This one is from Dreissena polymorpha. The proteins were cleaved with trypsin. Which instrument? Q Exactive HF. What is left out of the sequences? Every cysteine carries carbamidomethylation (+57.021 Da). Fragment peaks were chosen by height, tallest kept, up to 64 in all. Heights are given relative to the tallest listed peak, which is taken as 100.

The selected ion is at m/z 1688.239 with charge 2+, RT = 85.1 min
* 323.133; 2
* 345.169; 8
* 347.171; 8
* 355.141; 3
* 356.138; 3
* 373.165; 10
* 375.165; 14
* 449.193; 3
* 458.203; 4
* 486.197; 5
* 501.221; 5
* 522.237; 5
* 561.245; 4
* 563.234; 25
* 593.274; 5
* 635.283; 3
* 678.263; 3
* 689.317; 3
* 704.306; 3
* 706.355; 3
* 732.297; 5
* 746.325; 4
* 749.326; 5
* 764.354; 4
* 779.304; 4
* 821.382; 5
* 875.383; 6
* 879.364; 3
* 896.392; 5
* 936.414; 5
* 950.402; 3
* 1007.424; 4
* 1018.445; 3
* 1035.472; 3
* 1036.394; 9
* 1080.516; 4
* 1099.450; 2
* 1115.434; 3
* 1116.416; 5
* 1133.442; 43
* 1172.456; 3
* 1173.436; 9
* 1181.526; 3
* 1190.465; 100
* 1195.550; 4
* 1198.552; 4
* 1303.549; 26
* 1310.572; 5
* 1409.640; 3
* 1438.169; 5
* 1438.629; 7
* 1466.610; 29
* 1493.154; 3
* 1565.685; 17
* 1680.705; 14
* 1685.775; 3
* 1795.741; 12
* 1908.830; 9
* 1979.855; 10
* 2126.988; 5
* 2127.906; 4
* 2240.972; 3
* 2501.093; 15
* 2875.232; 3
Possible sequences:
1. WWQPGGYPYNFALDDVYIGPPCTDNCNR [confident]
PTMs: only the fixed ones
Explained intensity: 76%
Cleavages seen: 18 of 27
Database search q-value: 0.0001
Source protein: Reelin (DPMN_131701, A0A9D4FR46)
Position in protein: 188-215
Taxon: Dreissena polymorpha
Observed mass: 3374.463 Da
Stretches of unproven order: P4-Y7, P8-Y9, N10-F11, P21-C22, C26-R28
Annotated peaks: 345.169: a2, 355.141: internal PPC, 373.165: b2, 375.165: internal PYN, 449.193: y3, 501.221: b3, 522.237: internal PYNF, 563.234: y4, 593.274: internal PYNFA, 635.283: internal PGGYPY, 678.263: y5, 706.355: internal PYNFAL, 779.304: y6, 875.383: b7, 1036.394: y8, 1115.434: y9-H2O, 1116.416: y9-NH3, 1133.442: y9, 1172.456: y10-H2O, 1173.436: y10-NH3, 1190.465: y10, 1303.549: y11, 1466.610: y12, 1493.154: y26-H2O++, 1565.685: y13, 1680.705: y14, 1795.741: y15, 1908.830: y16, 1979.855: y17, 2240.972: y19, 2501.093: y21, 2875.232: y25